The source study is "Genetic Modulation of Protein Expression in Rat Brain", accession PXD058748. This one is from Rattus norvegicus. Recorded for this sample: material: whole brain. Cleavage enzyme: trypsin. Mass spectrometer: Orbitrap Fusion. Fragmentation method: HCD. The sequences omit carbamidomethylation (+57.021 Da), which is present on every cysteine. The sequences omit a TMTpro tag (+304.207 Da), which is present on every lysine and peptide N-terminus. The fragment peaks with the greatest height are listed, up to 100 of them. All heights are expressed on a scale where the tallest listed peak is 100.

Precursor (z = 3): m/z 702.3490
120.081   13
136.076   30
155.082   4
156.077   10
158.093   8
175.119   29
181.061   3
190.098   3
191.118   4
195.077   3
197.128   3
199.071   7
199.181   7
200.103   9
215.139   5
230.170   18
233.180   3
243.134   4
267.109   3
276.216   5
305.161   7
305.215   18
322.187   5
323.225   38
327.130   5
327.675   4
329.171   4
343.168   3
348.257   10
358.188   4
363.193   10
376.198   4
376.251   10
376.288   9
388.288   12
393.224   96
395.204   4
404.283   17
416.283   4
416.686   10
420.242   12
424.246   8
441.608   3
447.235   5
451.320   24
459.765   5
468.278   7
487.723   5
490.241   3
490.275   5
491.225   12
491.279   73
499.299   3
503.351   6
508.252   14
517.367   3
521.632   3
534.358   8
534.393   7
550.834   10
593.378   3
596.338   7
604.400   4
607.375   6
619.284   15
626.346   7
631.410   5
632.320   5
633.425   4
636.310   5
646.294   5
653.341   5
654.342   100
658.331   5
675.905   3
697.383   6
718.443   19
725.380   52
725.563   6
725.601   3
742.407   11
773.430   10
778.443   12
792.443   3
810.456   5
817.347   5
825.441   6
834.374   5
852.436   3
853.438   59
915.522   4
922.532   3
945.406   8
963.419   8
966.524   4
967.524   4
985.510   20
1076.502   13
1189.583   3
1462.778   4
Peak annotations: y1 at 175.119; y2 at 322.187; y3 at 393.224; b1 at 376.251; b2 at 491.279; b3 at 654.342; b4 at 725.380; b5 at 853.438; b6 at 966.524; y1-NH3 at 158.093; y2-NH3 at 305.161; y3-NH3 at 376.198; y4-NH3 at 490.241; a1 at 348.257; a3 at 626.346; a4 at 697.383; a5 at 825.441; internal-AQ at 200.103; internal-LE-CO at 215.139; internal-LE at 243.134; imm(F) at 120.081; imm(Y) at 136.076; intact tag at 305.215; b6 isotope at 967.524
Call: ADYAQLLEDM(+15.99)QNAFR
Posterior probability: 99%
Molecular formula: C85[13C]7H142N22[15N]2O30S; Precursor mass error: +1.5 ppm; Share of listed intensity explained: 50%; Backbone bonds with an ion: 9 of 14; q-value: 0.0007; From protein: V-type proton ATPase catalytic subunit A (Atp6v1a, A0A1W2Q641); Protein positions: 645-659; Protein's organism: Rattus norvegicus; Observed mass: 2104.025 Da